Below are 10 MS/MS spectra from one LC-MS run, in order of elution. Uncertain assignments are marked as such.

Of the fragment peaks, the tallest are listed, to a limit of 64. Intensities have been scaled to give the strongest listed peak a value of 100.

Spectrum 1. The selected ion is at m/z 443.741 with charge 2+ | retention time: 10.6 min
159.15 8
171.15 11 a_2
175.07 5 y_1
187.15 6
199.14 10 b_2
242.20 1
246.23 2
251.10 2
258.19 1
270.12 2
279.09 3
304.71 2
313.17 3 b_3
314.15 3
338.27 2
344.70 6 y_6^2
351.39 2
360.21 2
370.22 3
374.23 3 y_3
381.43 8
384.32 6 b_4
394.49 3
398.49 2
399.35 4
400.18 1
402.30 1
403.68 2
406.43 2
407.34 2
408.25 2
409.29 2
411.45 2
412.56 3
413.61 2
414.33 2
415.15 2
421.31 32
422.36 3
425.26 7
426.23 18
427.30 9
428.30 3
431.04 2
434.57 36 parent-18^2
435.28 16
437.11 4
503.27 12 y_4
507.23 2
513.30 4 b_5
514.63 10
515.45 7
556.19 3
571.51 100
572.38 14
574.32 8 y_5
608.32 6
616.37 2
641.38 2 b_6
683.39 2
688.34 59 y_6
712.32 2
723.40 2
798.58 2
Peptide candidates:
1. VVNAEQAR | 99%
Mods: none
Bonds covered: 6 of 7
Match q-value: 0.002
Taxon: Staphylococcus aureus
Neutral mass: 885.467 Da

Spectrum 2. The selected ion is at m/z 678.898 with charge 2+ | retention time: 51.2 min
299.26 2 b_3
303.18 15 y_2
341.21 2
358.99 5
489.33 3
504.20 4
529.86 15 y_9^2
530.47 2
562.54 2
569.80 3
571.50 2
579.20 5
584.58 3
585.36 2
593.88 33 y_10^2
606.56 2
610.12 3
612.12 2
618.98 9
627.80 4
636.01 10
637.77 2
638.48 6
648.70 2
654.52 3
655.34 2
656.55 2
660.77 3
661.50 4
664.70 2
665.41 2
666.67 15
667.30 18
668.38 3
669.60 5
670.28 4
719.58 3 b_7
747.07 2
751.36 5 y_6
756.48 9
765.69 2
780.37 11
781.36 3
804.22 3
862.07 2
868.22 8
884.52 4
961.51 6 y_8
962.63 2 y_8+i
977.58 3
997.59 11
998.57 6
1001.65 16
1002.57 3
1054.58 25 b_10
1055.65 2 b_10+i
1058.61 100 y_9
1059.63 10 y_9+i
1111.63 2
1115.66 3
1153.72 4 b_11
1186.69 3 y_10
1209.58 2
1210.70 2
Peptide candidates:
1. AVKPPIIYGDVK[Carbamidomethyl] | 50%
2. AVKPPIIYGD[Carbamidomethyl]VK | 20%
Too few site-determining ions to place the modification firmly.
Neutral mass: 1355.781 Da

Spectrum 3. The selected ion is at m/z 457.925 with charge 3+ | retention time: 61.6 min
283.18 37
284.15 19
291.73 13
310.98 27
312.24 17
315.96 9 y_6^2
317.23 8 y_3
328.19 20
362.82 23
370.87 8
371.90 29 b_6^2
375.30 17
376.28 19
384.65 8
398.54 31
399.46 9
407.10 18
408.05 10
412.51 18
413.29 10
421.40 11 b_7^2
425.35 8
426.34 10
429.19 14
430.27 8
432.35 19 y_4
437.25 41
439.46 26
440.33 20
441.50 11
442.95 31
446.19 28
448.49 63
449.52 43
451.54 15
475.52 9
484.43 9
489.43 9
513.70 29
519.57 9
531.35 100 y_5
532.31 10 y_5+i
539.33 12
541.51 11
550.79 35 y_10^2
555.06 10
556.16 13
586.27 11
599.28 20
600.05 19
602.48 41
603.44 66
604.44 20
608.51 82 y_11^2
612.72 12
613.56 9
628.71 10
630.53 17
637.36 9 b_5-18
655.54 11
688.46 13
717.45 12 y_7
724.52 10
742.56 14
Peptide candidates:
1. [Carbamidomethyl]-VDRLNSVVDAVK | 75%
2. VD[Carbamidomethyl]RLNSVVDAVK | 5%
Too few site-determining ions to place the modification firmly.
Neutral mass: 1370.753 Da

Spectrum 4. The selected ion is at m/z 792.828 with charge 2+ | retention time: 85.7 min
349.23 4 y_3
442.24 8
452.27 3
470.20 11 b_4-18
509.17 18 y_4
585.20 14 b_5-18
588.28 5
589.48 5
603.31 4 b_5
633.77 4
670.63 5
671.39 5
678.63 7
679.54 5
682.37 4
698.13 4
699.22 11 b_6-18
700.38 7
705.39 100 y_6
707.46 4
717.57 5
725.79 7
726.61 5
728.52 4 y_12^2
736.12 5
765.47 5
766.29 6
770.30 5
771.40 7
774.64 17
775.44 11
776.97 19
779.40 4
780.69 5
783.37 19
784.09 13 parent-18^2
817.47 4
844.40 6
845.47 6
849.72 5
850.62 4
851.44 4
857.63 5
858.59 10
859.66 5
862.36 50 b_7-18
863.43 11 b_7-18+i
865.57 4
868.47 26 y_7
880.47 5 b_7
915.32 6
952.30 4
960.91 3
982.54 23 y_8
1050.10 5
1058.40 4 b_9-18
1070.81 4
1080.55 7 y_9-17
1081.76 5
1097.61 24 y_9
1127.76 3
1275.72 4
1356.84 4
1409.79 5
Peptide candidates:
1. EN[Deamidated]GWDNYPVC[Carbamidomethyl]MAK | 95%
Mods: deamidation on N2 and carbamidomethylation on C10
Bonds covered: 7 of 12
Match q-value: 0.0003
Taxon: Staphylococcus aureus
Neutral mass: 1583.641 Da

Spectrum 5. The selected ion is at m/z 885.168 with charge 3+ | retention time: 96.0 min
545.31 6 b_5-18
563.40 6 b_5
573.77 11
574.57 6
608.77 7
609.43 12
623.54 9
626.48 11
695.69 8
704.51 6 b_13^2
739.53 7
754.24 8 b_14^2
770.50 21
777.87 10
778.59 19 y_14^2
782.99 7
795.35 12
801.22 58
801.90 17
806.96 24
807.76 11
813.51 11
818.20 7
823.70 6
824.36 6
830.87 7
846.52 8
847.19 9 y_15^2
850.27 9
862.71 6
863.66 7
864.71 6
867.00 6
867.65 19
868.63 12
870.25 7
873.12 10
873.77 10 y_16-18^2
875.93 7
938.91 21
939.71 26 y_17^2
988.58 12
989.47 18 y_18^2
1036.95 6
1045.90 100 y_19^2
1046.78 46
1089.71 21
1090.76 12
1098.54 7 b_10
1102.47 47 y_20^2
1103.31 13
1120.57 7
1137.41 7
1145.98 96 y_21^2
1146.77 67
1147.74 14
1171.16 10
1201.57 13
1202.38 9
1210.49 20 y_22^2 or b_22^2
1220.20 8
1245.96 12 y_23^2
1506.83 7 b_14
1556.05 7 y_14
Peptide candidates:
1. YAQSLNVNAHPVIVGPITFVK[Carboxymethyl]LSK | 30%
Neutral mass: 2652.482 Da

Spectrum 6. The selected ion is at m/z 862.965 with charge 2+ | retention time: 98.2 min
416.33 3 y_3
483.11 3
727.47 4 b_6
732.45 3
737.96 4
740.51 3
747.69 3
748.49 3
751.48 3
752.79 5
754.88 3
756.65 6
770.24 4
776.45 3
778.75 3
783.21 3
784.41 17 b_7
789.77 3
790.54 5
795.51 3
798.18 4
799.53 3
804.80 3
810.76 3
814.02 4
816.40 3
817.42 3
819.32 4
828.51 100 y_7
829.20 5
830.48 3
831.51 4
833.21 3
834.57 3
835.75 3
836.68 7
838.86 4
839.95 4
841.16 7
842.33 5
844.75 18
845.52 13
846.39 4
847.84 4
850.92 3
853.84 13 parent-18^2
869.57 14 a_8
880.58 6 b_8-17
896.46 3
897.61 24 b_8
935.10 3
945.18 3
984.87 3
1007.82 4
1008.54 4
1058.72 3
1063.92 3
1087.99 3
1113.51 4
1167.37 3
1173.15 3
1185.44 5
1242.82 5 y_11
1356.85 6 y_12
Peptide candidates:
1. [Carbamidomethyl]-VLVNEDGIPTDVQLR | 75%
Neutral mass: 1723.915 Da

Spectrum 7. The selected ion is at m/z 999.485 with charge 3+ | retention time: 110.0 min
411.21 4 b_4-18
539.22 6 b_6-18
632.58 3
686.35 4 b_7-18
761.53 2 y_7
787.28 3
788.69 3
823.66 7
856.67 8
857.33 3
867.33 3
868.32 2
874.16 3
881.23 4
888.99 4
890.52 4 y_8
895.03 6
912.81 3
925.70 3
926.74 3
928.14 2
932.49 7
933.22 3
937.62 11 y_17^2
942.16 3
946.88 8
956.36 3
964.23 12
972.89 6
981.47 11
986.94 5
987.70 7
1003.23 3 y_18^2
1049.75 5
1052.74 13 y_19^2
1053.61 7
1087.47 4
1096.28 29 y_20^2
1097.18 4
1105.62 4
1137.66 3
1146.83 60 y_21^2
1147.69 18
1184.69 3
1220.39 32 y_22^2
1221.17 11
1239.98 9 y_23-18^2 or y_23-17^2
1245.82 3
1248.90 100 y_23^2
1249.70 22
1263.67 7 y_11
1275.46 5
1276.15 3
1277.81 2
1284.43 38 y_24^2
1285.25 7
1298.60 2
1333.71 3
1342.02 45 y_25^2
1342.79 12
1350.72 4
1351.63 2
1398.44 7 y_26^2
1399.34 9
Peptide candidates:
1. EAIDAGFTSVMIDASHSPFEENVATTKK at M+1 | 99%
Mods: none
Bonds covered: 13 of 27
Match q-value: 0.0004
Taxon: Staphylococcus aureus
Neutral mass: 2995.433 Da (M+1 peak)

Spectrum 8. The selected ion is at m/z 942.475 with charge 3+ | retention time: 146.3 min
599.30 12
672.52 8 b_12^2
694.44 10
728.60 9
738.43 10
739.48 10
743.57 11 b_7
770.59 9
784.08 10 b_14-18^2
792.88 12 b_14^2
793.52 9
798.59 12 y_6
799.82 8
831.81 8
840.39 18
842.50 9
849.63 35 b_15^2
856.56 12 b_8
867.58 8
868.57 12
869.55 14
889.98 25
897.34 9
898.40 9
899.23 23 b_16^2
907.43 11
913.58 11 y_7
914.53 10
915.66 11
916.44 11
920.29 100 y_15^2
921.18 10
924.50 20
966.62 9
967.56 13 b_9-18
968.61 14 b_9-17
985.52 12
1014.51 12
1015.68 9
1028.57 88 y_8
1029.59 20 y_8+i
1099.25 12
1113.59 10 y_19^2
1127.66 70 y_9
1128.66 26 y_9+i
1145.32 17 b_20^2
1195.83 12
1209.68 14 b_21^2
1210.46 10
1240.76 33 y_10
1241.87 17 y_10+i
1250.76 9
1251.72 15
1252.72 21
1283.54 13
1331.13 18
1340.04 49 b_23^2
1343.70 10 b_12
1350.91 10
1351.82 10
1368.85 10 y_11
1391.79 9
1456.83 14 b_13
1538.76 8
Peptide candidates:
1. KEEIVGSIENDEIQLVDDYVEFIK at M+1 | 85%
Mods: none
Bonds covered: 14 of 23
Taxon: Staphylococcus aureus
Neutral mass: 2824.403 Da (M+1 peak)

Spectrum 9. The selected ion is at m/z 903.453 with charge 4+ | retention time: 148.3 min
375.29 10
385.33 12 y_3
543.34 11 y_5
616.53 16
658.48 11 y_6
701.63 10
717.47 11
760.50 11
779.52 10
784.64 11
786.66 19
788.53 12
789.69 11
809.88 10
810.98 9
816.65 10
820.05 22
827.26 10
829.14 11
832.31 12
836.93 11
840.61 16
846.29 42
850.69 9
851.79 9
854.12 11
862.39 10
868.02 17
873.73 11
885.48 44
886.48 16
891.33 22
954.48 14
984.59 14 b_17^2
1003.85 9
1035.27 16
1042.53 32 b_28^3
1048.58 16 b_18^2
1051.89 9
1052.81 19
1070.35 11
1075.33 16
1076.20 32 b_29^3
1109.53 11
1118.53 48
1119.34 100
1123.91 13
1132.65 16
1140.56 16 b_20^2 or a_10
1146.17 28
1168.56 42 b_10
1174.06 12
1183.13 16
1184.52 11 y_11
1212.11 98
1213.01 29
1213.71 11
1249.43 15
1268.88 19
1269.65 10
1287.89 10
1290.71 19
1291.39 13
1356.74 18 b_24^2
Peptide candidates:
1. HEPFN[Deamidated]KEDGLVDWAQAEQLAFATILQDGTPIR | 60%
2. HEPFNKEDGLVDWAQ[Deamidated]AEQLAFATILQDGTPIR | 15%
Too few site-determining ions to place the modification firmly.
Neutral mass: 3609.783 Da

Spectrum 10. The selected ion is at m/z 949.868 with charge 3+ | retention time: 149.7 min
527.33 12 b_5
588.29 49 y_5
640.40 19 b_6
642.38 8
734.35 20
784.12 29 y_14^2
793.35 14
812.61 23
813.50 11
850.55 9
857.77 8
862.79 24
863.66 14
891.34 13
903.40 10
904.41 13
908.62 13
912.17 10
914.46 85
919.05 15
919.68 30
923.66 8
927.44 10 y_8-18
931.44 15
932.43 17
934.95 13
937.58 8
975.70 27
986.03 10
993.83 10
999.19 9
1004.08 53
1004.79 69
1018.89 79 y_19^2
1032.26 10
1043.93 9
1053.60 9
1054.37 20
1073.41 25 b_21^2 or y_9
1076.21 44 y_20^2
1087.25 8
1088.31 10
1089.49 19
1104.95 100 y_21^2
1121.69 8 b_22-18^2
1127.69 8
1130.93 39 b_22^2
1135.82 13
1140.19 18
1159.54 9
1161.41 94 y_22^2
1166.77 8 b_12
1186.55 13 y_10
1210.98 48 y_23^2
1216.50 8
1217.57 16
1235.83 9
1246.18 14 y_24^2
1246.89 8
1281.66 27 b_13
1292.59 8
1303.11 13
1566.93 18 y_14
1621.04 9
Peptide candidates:
1. DKLAVIGN[Deamidated]GVVVDPVALLKELDGLNER | 95%
Mods: deamidation on N8
Bonds covered: 10 of 26
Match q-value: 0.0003
Taxon: Staphylococcus aureus
Neutral mass: 2846.582 Da

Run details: Species sampled: Staphylococcus aureus subsp. aureus str. Newman. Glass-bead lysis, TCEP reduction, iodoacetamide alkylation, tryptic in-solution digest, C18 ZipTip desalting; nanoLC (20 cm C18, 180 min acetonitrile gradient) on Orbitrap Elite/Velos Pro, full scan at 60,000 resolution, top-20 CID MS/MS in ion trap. Experimental condition: strain: Newman; material: cells; medium: chemically defined medium without methionine; treatment: methionine addition after methionine deprivation; dose: 10 mM methionine; time: 240 min after methionine addition; method: Orbitrap Elite, label-free. Proteolysis was carried out with trypsin. Fragment ions were generated by CID. Low-resolution MS/MS; allow 0.5 m/z on fragment masses.